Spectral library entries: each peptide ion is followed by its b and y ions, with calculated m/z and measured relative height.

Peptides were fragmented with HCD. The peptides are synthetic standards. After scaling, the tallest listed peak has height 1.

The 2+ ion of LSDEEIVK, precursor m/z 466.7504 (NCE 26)
819.409 1.00 y7
732.377 0.67 y6
201.123 0.23 b2
617.350 0.08 y5
147.113 0.07 y1
246.181 0.04 y2
488.308 0.03 y4
574.235 0.03 b5
316.150 0.02 b3
359.265 0.02 y3
410.208 0.02 y7²⁺
687.320 0.02 b6
786.388 0.02 b7

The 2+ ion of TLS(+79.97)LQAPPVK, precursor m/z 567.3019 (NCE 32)
440.287 1.00 y4
511.324 0.41 y5
639.382 0.26 y6
215.139 0.25 b2
147.113 0.24 y1
919.465 0.22 y8
343.234 0.13 y3
752.466 0.12 y7
382.137 0.04 b3
246.181 0.03 y2
320.195 0.03 y6²⁺
694.317 0.01 b6

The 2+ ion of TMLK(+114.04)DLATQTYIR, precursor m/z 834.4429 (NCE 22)
718.399 1.00 y11²⁺
1080.568 0.84 y9
781.420 0.67 y6
852.457 0.54 y7
661.857 0.44 y10²⁺
816.428 0.41 b6
965.541 0.37 y8
588.317 0.36 b4
887.466 0.34 b7
703.344 0.28 b5
1322.706 0.25 y10
680.373 0.23 y5
175.119 0.21 y1
233.095 0.21 b2
552.314 0.21 y4
451.266 0.18 y3
1217.620 0.15 b10
1493.767 0.13 b12
988.513 0.12 b8
288.203 0.11 y2
346.180 0.11 b3
783.919 0.09 y12²⁺
1435.790 0.09 y11
1116.572 0.08 b9

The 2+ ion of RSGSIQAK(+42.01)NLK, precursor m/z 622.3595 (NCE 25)
549.307 1.00 b10²⁺
1097.606 0.94 b10
984.522 0.91 b9
870.479 0.76 b8
629.337 0.56 b6
147.113 0.53 y1
700.374 0.51 b7
492.765 0.49 b9²⁺
374.240 0.34 y3
260.197 0.32 y2
435.743 0.31 b8²⁺
501.278 0.22 b5
615.382 0.22 y5
544.345 0.19 y4
1087.611 0.11 y10
743.441 0.05 y6
388.194 0.04 b4

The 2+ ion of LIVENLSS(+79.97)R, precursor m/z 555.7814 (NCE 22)
884.387 1.00 y7
227.175 0.66 b2
785.319 0.26 y6
442.697 0.20 y7²⁺
656.276 0.18 y5
326.244 0.13 b3
429.149 0.07 y3
455.286 0.06 b4
499.239 0.06 y8²⁺
682.413 0.06 b6
542.233 0.05 y4
997.471 0.05 y8
569.329 0.03 b5
175.119 0.02 y1
342.117 0.02 y2

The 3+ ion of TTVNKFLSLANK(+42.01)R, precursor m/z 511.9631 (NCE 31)
530.305 1.00 y4
730.421 0.74 y6
459.267 0.42 y3
843.505 0.36 y7
643.389 0.35 y5
990.573 0.33 y8
203.103 0.25 b2
666.393 0.25 y11²⁺
691.377 0.17 b6
616.859 0.16 y10²⁺
559.838 0.15 y9²⁺
891.493 0.11 b8
265.656 0.08 y4²⁺
345.224 0.08 y2
544.309 0.08 b5
716.917 0.08 y12²⁺
322.198 0.06 y5²⁺
804.461 0.06 b7
302.171 0.02 b3
1118.668 0.02 y9

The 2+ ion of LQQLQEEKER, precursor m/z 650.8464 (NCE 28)
1059.543 1.00 y8
242.150 0.90 b2
530.275 0.60 y8²⁺
818.400 0.60 y6
931.484 0.60 y7
370.208 0.50 b3
594.304 0.50 y9²⁺
690.342 0.30 y5
175.119 0.20 y1
432.257 0.20 y3
561.299 0.20 y4
483.293 0.10 b4

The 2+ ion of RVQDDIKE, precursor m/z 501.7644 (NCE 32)
614.289 1.00 b5
727.373 0.32 b6
276.155 0.16 y2
499.262 0.08 b4
389.239 0.06 y3
148.060 0.03 y1
855.468 0.03 b7
384.235 0.02 b3
256.177 0.01 b2

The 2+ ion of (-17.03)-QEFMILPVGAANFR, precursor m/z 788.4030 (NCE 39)
831.447 1.00 y8
388.150 0.93 b3
944.531 0.32 y9
519.191 0.17 b4
635.326 0.16 y6
175.119 0.07 y1
1057.615 0.07 y10
734.394 0.05 y7
322.187 0.03 y2
507.267 0.03 y4
241.082 0.02 b2
436.230 0.02 y3
578.305 0.02 y5
632.275 0.02 b5
416.227 0.01 y8²⁺

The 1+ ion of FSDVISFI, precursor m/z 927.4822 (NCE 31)
350.135 1.00 b3
449.203 0.44 b4
235.108 0.22 b2
279.170 0.14 y2
562.287 0.05 b5
366.202 0.03 y3
649.319 0.03 b6
479.286 0.02 y4

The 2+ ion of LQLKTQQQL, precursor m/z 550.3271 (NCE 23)
858.504 1.00 y7
242.150 0.96 b2
484.780 0.51 b8²⁺
840.494 0.42 b7
745.420 0.28 y6
260.160 0.20 y2
355.234 0.16 b3
420.751 0.11 b7²⁺
493.785 0.11 y8²⁺
712.435 0.10 b6
968.552 0.07 b8
132.102 0.06 y1
388.219 0.06 y3
617.325 0.06 y5
483.329 0.04 b4
986.563 0.04 y8